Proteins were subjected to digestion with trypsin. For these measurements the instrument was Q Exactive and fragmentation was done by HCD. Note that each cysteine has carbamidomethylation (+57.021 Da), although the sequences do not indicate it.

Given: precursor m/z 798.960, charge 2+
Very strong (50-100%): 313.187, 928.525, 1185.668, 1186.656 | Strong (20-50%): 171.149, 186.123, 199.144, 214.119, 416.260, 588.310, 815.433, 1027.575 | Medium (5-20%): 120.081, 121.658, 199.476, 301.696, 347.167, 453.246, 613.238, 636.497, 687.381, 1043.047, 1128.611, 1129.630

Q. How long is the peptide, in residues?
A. Peptide length = 16 residues.

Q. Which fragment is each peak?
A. b3 (313.19), y12 (1185.67), y9 (928.53), y4 (416.26), internal VN-CO (186.12), y6 (588.31), b2 (199.14), a2 (171.15), y10 (1027.58), internal VN (214.12), y8 (815.43), y7 (687.38)

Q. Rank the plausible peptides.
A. VVNVGTVLQVGDGIAR
Conf.: firm, 99%
Next best: -

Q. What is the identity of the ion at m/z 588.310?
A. The peak at m/z 588.310 belongs to y6, i.e. the last 6 residues (GDGIAR), charge 1+.

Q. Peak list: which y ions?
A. y4, y6, y7, y8, y9, y10 and y12.